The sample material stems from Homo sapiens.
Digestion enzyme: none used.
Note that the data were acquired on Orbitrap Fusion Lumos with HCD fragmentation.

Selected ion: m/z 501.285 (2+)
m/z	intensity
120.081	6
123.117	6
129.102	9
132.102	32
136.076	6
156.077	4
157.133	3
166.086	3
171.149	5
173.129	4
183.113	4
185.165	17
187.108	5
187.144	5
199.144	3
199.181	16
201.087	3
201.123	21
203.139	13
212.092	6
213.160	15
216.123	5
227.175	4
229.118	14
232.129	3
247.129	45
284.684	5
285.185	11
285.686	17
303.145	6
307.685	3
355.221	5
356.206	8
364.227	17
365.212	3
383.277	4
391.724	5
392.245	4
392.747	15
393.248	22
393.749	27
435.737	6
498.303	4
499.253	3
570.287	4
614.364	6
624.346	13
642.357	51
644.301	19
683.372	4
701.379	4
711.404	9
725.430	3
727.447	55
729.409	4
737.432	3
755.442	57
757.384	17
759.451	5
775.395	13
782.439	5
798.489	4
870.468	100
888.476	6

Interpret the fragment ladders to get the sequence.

The neutral mass calculated from the precursor m/z 501.285 and charge 2+ is 1000.555 Da.

Start at 19.018 (water plus a proton) and follow the y series from the C-terminus:
y1 132.102: +113.084 = L/I
y2 247.129: +115.027 = D
y? 775.395: +528.266 = an unresolved gap
y? 888.476: +113.081 = L/I
Last y ion to whole peptide (MH+): 113.09 = L/I

b ladder, starting at 1.007 for a proton, read from the N-terminus:
b2 227.175: +226.168 = a mass that would fit L/I + L/I
b3 383.277: +156.102 = R
b4 498.303: +115.026 = D
b6 642.357: +144.054 = tentatively G + S, order unknown
b7 755.442: +113.085 = L/I
b8 870.468: +115.026 = D
Subtracting water and the last b ion from MH+: 113.08 = L/I

Reading, N- to C-terminus: LLRD{144.054}LDL (unresolved stretches are given as masses). Leu and Ile weigh the same, so both are written L.

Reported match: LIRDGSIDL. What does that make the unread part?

144.054: GS, 144.053 by calculation
Calculated mass 1000.555 Da; observed 1000.555 Da.

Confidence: 99%
Peak assignments:
* 132.102 = y1
* 173.129 = internal SI-28
* 183.113 = internal SI-18
* 199.181 = a2
* 201.123 = internal SI
* 227.175 = b2
* 229.118 = y2-18
* 247.129 = y2
* 383.277 = b3
* 435.737 = b8^2
* 498.303 = b4
* 614.364 = a6
* 624.346 = b6-18
* 642.357 = b6
* 727.447 = a7
* 737.432 = b7-18
* 755.442 = b7
* 757.384 = y7-18
* 775.395 = y7
* 870.468 = b8
* 888.476 = y8